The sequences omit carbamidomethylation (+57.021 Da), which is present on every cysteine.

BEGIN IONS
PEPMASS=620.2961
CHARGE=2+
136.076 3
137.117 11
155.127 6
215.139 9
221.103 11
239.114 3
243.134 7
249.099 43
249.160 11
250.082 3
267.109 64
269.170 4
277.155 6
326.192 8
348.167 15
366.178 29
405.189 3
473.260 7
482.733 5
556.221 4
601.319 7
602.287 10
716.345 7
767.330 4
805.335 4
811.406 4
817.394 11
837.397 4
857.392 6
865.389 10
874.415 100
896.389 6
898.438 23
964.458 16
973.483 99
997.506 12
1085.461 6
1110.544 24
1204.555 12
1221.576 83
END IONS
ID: EHVGTDQFGNK[Label:13C(6)15N(2)] [very strong]
Modified residues: a heavy SILAC label on K11; Molecular formula: C46[13C]6H78N14[15N]2O19; Calculated monoisotopic mass: 1238.5771 Da; Backbone bonds with an ion: 10 of 10; Taxon: Homo sapiens; Order not shown by the fragments: none
Peak identities: 137.117: y_1-H2O; 155.127: y_1; 239.114: a_2; 249.099: b_2-H2O; 267.109: b_2; 269.170: y_2; 326.192: y_3; 348.167: b_3-H2O; 366.178: b_3; 405.189: b_4-H2O; 473.260: y_4; 601.319: y_5; 716.345: y_6; 767.330: b_7; 817.394: y_7; 857.392: y_8-NH3; 874.415: y_8; 896.389: b_8-H2O; 973.483: y_9; 1085.461: b_10; 1110.544: y_10

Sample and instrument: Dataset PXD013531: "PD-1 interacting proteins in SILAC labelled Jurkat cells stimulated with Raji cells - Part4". The material is from Homo sapiens. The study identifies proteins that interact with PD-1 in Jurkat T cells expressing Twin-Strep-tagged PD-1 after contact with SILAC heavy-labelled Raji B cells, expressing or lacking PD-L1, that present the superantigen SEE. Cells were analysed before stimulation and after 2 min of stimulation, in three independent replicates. Sample conditions: strain: Jurkat T cells with heavy-labelled Raji B cells; material: PD-1-OST affinity-purified complexes from cell lysate; extract: Strep-Tactin affinity purification. The peptides result from digestion with trypsin. Instrument = Orbitrap Fusion Lumos. Fragments with a clear isotope pattern were recalculated as singly charged ions.